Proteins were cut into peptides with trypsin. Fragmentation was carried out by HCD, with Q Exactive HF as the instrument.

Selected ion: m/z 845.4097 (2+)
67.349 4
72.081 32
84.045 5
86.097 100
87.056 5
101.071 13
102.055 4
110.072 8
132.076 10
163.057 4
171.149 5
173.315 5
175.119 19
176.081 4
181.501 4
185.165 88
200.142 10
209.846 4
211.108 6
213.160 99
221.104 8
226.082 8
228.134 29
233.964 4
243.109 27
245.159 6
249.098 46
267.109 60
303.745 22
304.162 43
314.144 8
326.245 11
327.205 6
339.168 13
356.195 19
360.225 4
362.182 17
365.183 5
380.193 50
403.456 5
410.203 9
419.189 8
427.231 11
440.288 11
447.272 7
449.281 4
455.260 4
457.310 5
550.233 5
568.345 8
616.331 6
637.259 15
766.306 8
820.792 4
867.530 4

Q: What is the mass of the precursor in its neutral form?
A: In daltons, 1688.805, from (m/z − 1.00728) × 2.

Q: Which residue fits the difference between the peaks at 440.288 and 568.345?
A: Observed difference: 128.057. Matching residue: glutamine (Q). Residue mass: 128.059.

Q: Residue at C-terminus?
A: R = arginine.

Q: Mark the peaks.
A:
175.119 → y1 +R
304.162 → y2 +E
419.189 → y3 +D
550.233 → y4 +M
637.259 → y5 +S
766.306 → y6 +E
213.160 → b2 +LV
326.245 → b3 +L
440.288 → b4 +N
568.345 → b5 +Q
185.165 → a2
200.142 → internal-LN-CO
228.134 → internal-LN
243.109 → internal-NQ
314.144 → internal-NQA
327.205 → internal-VLN
356.195 → internal-LNQ
427.231 → internal-LNQA
455.260 → internal-VLNQ
72.081 → imm(V)
84.045 → imm(E-H2O)
86.097 → imm(L/I)
87.056 → imm(N)
101.071 → imm(Q)
102.055 → imm(E)

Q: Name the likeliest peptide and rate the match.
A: LVLNQAGEVESMDER 99%

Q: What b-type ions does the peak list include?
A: b2, b3, b4 and b5.

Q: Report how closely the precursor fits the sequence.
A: Calc. m/z 845.4093, error +0.5 ppm.